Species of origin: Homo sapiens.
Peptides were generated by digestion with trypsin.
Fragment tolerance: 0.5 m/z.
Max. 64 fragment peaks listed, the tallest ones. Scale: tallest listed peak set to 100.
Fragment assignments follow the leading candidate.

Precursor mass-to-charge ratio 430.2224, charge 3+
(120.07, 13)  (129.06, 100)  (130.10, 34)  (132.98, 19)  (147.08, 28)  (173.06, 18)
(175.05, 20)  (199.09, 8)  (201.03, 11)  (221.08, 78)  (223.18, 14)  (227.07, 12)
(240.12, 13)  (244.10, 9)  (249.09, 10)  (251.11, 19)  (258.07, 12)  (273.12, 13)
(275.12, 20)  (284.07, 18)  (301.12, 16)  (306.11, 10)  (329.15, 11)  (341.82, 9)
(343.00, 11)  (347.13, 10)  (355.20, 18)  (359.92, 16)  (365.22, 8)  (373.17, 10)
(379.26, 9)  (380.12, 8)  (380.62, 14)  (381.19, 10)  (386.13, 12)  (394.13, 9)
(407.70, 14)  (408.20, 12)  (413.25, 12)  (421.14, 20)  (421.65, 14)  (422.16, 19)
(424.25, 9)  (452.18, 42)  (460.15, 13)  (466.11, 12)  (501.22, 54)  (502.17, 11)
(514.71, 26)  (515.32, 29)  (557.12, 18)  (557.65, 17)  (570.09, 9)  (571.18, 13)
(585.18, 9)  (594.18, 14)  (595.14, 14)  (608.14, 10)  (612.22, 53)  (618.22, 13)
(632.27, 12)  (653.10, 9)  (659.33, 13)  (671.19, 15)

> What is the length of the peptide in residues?
The peptide has 12 residues.

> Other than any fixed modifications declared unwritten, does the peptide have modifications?
Nope.

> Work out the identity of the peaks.
y1 (147.08), y5 (632.27), b5 (501.22), b7++ (329.15), y1-H2O (129.06), b5 isotope (502.17)

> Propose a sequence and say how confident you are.
KSDLGVGSPDWK 95%

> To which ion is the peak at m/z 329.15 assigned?
The peak at m/z 329.15 comes from b7++, that is, the first 7 residues (KSDLGVG), charge 2+.

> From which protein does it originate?
Uncharacterized protein encoded by LINC02872 (LINC02872, A2RU37), residues 79 to 90.